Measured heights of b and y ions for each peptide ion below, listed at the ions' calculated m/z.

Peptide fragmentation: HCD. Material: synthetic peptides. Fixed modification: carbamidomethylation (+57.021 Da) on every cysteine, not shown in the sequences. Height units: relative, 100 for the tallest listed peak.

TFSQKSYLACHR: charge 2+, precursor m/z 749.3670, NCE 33
175.119 [20] y1
249.123 [32] b2
312.178 [9] y2
336.155 [8] b3
464.214 [3] b4
472.209 [12] y3
517.764 [14] y8 2+
543.246 [26] y4
581.793 [4] y9 2+
592.309 [3] b5
625.309 [26] y10 2+
656.330 [23] y5
662.311 [2] b11 2+
679.341 [5] b6
698.843 [9] y11 2+
819.393 [34] y6
842.404 [2] b7
906.425 [100] y7
955.488 [1] b8
1034.520 [40] y8
1162.579 [10] y9
1186.556 [1] b10
1249.611 [22] y10
1323.615 [2] b11

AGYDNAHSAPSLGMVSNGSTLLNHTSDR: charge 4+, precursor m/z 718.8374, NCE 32
175.119 [31] y1
377.178 [15] y3
478.226 [26] y4
600.802 [25] y11 2+
601.300 [26] y17 3+
615.284 [25] y5
621.281 [32] b13 2+
657.823 [28] y12 2+
701.339 [100] y13 2+
729.327 [48] y6
750.874 [28] y14 2+
842.411 [48] y7
844.905 [37] y16 2+
887.364 [34] b9
955.496 [22] y8
1056.543 [19] y9
1071.449 [22] b11
1200.597 [27] y11
1241.555 [36] b13
1372.595 [21] b14
1401.672 [19] y13

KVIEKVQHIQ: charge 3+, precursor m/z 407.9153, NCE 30
147.076 [100] y1
228.171 [8] b2
260.160 [30] y2
312.677 [4] y5 2+
341.255 [6] b3
376.724 [17] y6 2+
397.219 [22] y3
441.246 [14] y7 2+
470.297 [12] b4
481.793 [33] b8 2+
497.788 [36] y8 2+
525.278 [14] y4
538.335 [7] b9 2+
547.322 [29] y9 2+
598.392 [5] b5
624.346 [19] y5
752.441 [17] y6
881.484 [18] y7
962.578 [2] b8
994.568 [2] y8

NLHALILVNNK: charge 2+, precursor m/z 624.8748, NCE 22
147.113 [2] y1
228.134 [3] b2
261.156 [3] y2
365.193 [19] b3
375.199 [10] y3
436.230 [13] b4
474.267 [8] y4
511.311 [100] y9 2+
549.314 [11] b5
567.853 [6] y10 2+
587.351 [11] y5
662.398 [13] b6
700.435 [12] y6
775.482 [9] b7
813.519 [16] y7
874.551 [10] b8
884.556 [26] y8
988.594 [2] b9
1021.615 [11] y9
1102.637 [1] b10